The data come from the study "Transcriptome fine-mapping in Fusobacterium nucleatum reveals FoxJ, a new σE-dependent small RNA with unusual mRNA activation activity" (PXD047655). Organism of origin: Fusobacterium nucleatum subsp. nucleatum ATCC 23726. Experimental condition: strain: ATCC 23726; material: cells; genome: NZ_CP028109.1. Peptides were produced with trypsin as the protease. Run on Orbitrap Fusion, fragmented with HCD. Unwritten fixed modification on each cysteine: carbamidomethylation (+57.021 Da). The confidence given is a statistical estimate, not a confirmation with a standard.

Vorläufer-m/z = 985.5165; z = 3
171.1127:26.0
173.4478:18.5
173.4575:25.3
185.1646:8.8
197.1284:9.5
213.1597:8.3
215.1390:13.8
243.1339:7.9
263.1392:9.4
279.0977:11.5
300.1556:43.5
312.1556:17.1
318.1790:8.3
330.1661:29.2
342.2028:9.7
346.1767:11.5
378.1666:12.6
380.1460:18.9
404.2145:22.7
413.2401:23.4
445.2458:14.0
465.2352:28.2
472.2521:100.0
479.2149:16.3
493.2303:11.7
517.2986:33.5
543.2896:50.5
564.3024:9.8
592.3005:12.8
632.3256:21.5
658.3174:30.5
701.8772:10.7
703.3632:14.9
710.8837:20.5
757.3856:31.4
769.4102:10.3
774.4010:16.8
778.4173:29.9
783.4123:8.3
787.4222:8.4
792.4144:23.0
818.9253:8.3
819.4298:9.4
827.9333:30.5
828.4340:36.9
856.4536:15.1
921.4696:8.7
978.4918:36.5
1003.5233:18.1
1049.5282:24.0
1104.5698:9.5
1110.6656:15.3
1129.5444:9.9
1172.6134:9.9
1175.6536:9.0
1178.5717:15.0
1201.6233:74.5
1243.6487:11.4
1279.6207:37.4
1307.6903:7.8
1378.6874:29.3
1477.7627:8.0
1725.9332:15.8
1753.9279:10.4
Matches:
- GIEIIEGLRGHTSGYAVPTFVVDAPGGGGK [almost certain]
Modified residues: none; Theoretical neutral mass: 2953.5298 Da; Precursor error: -0.7 ppm; Matched intensity: 55%; Bond coverage: 16 of 29; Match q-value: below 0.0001
Ions assigned: y4 318.1790, y6 472.2521, y7 543.2896, y8 658.3174, y9 757.3856, y10 856.4536, y11 1003.5233, y12 1104.5698, y13 1201.6233, b2 171.1127, b3 300.1556, b4 413.2401, b11 1175.6536, b14++ 710.8837, b15++ 792.4144, b16++ 827.9333, b17 1753.9279, y21-H2O++ 978.4918, b14-H2O++ 701.8772, b15-H2O++ 783.4123, b16-H2O++ 818.9253, a17 1725.9332, VP internal 197.1284, IE-CO internal 215.1390, IE internal 243.1339, PTF internal 346.1767, VPTF internal 445.2458, b16-H2O++ iso1 819.4298, b16++ iso1 828.4340